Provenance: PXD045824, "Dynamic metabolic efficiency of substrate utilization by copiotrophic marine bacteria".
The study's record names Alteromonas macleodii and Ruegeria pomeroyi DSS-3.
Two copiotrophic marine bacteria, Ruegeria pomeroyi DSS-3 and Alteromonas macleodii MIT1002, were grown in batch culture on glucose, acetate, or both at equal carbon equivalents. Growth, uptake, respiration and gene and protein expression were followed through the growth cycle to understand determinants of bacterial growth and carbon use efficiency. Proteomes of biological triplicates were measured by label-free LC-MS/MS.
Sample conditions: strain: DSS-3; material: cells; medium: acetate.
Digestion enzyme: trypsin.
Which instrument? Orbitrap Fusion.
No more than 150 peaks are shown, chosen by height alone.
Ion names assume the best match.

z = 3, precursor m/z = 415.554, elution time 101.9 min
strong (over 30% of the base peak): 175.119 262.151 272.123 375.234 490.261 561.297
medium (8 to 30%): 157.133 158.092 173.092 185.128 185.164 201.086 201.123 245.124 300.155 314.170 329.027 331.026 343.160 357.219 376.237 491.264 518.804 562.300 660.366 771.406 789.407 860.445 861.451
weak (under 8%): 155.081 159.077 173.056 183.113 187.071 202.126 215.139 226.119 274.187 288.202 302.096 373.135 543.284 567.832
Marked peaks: y1 +R = 175.119, y2 +S = 262.151, y3 +L = 375.234, y4 +D = 490.261, y5 +A = 561.297, y6 +V = 660.366, y7 +E = 789.407, y8 +A = 860.445, b2 +GD = 173.056, b3 +V = 272.123, y1-NH3 = 158.092, y2-NH3 = 245.124, y5-H2O = 543.284, int(IA-CO) = 157.133, int(AD-CO) = 159.077, int(AE-CO) = 173.092, int(LS-H2O) = 183.113, int(IA) = 185.128, int(AD) = 187.071, int(AE) = 201.086, int(LS) = 201.123, int(AEV) = 300.155, int(IAE) = 314.170, int(LS) M+1 = 202.126, y3 M+1 = 376.237, y4 M+1 = 491.264, y5 M+1 = 562.300, y8 M+1 = 861.451
Matches:
- GDVIAEVADLSR [99%]
Mods: none
Calculated mass: 1243.6408 Da
Matched intensity: 86%
Backbone bonds with an ion: 10 of 11
Measured neutral mass: 1243.640 Da
Stretches of unproven order: G1-D2